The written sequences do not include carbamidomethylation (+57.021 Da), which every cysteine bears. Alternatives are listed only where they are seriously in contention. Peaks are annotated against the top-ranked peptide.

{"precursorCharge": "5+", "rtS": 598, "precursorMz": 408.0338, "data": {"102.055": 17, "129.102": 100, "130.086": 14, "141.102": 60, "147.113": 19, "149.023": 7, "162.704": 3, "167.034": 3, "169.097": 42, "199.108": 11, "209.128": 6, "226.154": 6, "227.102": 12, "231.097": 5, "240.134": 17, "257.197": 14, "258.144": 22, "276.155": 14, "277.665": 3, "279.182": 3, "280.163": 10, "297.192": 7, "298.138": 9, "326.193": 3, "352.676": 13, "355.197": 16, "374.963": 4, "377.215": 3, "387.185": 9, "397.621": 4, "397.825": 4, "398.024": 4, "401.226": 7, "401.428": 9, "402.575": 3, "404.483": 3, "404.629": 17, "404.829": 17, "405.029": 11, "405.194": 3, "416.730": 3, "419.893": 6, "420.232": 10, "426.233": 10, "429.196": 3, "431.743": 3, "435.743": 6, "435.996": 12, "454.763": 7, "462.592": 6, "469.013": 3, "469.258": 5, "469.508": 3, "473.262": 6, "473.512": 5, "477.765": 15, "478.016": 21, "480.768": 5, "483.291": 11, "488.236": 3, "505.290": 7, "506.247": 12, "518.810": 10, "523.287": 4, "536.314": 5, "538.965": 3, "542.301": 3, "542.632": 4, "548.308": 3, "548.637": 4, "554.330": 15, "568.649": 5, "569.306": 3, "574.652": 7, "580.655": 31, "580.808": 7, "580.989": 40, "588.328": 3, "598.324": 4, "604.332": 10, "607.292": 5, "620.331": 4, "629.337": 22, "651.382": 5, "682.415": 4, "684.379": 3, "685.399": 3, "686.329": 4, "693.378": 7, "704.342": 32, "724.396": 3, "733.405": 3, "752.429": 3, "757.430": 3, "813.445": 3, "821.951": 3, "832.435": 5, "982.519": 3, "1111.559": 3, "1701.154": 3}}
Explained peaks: y1 147.11 | y2 276.16 | y3 405.19 | y4 506.25 | y5 607.29 | y6 704.34 | y6++ 352.68 | y7 832.44 | y8++ 480.77 | y10++ 580.81 | y11++ 629.34 | y11+++ 419.89 | y12++ 693.38 | y12+++ 462.59 | y13++ 757.43 | y13+++ 505.29 | y14++ 821.95 | y14+++ 548.31 | y15+++ 580.66 | y16+++ 604.33 | b2 226.15 | b3 297.19 | b5 523.29 | b6 651.38 | b6++ 326.19 | y1-H2O 129.10 | y1-NH3 130.09 | y2-H2O 258.14 | y3-H2O 387.19 | y4-H2O 488.24 | y6-H2O 686.33 | y11-H2O++ 620.33 | y12-H2O++ 684.38 | y14-NH3++ 813.45 | b2-NH3 209.13 | b3-H2O 279.18 | b3-NH3 280.16 | b4-NH3 377.22 | prec-NH3^5 404.63 | int(APE) 298.14 | int(PEK) 355.20 | int(APEK) 426.23 | int(PTTE) 429.20 | int(PEKK) 483.29 | int(PAEKK) 554.33 | imm E 102.06 | prec-NH3^5 isotope 404.83 | prec-NH3^5 2nd isotope 405.03 | y15+++ isotope 580.99
Match: KPAPEKKPAEKKPTTEEK (99%)
PTMs: none
Chemical formula: C90H154N24O29
Calculated monoisotopic mass: 2035.1314 Da
Intensity explained: 60%
Species: Homo sapiens
Order not fixed by the main ion series: K1-P2, A9-E10

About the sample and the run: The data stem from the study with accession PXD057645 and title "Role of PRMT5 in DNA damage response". The sample under study is from Homo sapiens. The study examines PRMT5, a symmetric arginine dimethyltransferase, and its interacting nuclear and mitochondrial proteins in human cells, and evaluates arginine methylation of these partners. Conditions of this sample: treatment: untreated. Proteins were cut into peptides with trypsin. Mass spectrometer: Orbitrap Exploris 240. Fragmentation method: HCD.